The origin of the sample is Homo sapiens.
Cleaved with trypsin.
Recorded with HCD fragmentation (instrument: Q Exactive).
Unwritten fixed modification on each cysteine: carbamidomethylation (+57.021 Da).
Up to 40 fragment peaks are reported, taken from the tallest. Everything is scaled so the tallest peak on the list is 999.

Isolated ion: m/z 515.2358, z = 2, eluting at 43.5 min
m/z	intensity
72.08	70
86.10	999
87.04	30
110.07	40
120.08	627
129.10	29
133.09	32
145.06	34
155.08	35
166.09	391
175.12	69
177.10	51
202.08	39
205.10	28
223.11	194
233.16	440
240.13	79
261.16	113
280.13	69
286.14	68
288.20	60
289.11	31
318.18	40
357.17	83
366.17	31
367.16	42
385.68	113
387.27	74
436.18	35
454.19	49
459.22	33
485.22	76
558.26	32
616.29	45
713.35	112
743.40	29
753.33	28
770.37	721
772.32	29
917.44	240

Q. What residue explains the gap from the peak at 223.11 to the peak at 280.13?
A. A difference of 57.02 is observed; it matches glycine (G), residue mass 57.02.

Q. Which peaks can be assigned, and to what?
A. 166.09 -> y1 +F; 223.11 -> y2 +G; 280.13 -> y3 +G; 367.16 -> y4 +S; 454.19 -> y5 +S; 772.32 -> y9; 145.06 -> b2 +GS; 205.10 -> y2-18; 436.18 -> y5-18; 240.13 -> b3-18; 558.26 -> b7-18; 202.08 -> SGG internal; 289.11 -> SSGG internal; 86.10 -> L/I immonium; 120.08 -> F immonium

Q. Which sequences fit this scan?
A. GSLGGGFSSGGF (secure)

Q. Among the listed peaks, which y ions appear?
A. y1, y2, y3, y4, y5 and y9.

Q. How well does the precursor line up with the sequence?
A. Using the theoretical m/z of 515.2354, one obtains an error of +0.7 ppm.

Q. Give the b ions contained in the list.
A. b2.